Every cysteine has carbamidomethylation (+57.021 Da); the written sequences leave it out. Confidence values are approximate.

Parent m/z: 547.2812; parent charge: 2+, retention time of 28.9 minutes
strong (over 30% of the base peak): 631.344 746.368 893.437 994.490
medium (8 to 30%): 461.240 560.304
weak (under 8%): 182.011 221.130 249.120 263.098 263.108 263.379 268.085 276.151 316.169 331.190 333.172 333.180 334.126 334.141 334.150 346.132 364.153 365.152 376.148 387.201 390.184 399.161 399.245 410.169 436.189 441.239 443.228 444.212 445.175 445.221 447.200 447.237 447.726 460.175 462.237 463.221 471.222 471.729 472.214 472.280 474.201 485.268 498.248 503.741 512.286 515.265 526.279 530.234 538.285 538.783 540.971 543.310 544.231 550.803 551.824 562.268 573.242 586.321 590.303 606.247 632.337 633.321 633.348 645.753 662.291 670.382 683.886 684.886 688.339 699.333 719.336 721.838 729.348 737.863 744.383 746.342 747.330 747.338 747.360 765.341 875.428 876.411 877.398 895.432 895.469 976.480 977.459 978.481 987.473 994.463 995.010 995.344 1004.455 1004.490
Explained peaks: 276.15 is y2 +EK | 333.18 is y3 +G | 461.24 is y4 +Q | 560.30 is y5 +V | 631.34 is y6 +A | 316.17 is y6++ | 746.37 is y7 +D | 893.44 is y8 +F | 994.49 is y9 +T | 463.22 is b4 | 633.32 is b6 +AV | 443.23 is y4-H2O | 444.21 is y4-NH3 | 729.35 is y7-NH3 | 875.43 is y8-H2O | 876.41 is y8-NH3 | 976.48 is y9-H2O | 977.46 is y9-NH3 | 538.29 is parent-H2O++ | 334.14 is internal FDA | 364.15 is internal TFD | 538.78 is parent-H2O++ iso1
Candidate peptides:
1. VTFDAVQGEK	99%
Chemical formula: C48H76N12O17
Calculated mass: 1092.5451 Da
Share of listed intensity explained: 65%
From protein: CSD domain-containing protein (NEF87_000278, A0ABY6HNC1)
Location: 50-59
Protein's organism: Candidatus Lokiarchaeum
Precursor neutral mass: 1092.548 Da
Order not shown by the fragments: E9-K10

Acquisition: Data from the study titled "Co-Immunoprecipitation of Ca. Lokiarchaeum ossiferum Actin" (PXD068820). The sample was sourced from Candidatus Lokiarchaeum ossiferum. Conditions of this sample: material: formaldehyde-crosslinked cell lysate; treatment: anti-Lokiactin antibody pull-down; extract: immunoprecipitation, on-bead digest. For digestion, trypsin was used. MS used: timsTOF HT.